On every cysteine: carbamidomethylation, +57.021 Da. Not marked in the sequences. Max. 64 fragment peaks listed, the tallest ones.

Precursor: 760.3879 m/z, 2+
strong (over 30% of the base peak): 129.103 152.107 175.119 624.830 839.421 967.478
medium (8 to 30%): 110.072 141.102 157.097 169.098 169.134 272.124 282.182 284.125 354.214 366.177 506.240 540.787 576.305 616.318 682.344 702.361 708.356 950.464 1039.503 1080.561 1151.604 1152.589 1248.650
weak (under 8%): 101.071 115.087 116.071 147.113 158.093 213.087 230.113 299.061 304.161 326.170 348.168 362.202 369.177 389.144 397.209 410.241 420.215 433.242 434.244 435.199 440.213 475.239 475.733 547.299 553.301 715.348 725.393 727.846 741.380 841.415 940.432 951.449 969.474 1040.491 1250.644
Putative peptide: GVDPALQHK(cr)AMER 99%
Modifications: crotonylation on K9; Formula: C65H106N20O20S; Calculated mass: 1518.7613 Da; Matched intensity: 74%; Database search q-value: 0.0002; From protein: Phenylalanine--tRNA ligase beta subunit (pheT, P07395); Position in protein: 363-375; Protein's organism: Escherichia coli; Stretches of unproven order: G1-V2
Ions assigned: 175.119 (y1), 304.161 (y2), 435.199 (y3), 506.240 (y4), 702.361 (y5), 839.421 (y6), 420.215 (y6(2+)), 967.478 (y7), 1080.561 (y8), 540.787 (y8(2+)), 1151.604 (y9), 576.305 (y9(2+)), 1248.650 (y10), 624.830 (y10(2+)), 682.344 (y11(2+)), 157.097 (b2), 272.124 (b3), 369.177 (b4), 440.213 (b5), 553.301 (b6), 158.093 (y1-NH3), 950.464 (y7-NH3), 475.239 (y7-H2O(2+)), 475.733 (y7-NH3(2+)), 616.318 (y10-NH3(2+)), 129.103 (a2), 141.102 (internal-PA-CO), 169.098 (internal-PA), 213.087 (internal-DP), 282.182 (internal-PAL), 284.125 (internal-DPA), 397.209 (internal-DPAL), 410.241 (internal-PALQ), 547.299 (internal-PALQH), 101.071 (immonium Q), 110.072 (immonium H)

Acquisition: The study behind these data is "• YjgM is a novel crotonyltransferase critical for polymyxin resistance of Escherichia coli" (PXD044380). The sample is from Escherichia coli. Whole-cell protein digested with trypsin; crotonyl-lysine peptides enriched with anti-crotonyl resin; nanoLC on a 15 cm C18 column with a 40 min gradient; NSI Q Exactive Plus MS/MS. Experimental condition: material: whole-cell protein; genotype: wild type; extract: crotonyl-lysine peptide enrichment. Proteins were subjected to digestion with trypsin. Which fragmentation method? HCD.